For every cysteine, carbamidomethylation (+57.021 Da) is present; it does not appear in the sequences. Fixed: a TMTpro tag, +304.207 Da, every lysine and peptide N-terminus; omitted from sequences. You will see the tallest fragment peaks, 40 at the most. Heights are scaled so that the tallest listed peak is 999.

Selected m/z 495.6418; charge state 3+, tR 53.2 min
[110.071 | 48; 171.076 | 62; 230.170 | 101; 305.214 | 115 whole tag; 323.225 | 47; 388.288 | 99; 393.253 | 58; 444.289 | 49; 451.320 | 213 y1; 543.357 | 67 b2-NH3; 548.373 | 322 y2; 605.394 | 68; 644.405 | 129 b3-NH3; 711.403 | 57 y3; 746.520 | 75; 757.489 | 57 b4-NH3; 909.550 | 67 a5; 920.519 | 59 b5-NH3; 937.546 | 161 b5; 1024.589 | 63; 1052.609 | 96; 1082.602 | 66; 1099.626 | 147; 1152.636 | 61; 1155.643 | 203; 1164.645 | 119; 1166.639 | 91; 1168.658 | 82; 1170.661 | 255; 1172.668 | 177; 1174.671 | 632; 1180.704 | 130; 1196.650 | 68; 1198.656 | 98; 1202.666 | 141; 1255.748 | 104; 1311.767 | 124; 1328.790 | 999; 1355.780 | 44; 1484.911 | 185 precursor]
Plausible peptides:
1. RVTIM[+31.9898]PK: fairly confident
PTMs: dioxidation on M5 | Elemental formula: C53[13C]14H119N13[15N]4O17S | Calculated mass: 1483.9042 Da | Precursor mass error: -0.4 ppm | Bonds covered: 3 of 6 | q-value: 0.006

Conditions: Sampled organism(s): Mus musculus. Sample conditions: material: chondrocytes; extract: total protein (unenriched); fraction: 04. Enzymatic digestion was performed using trypsin. Measurements were performed with Orbitrap Fusion Lumos as the instrument.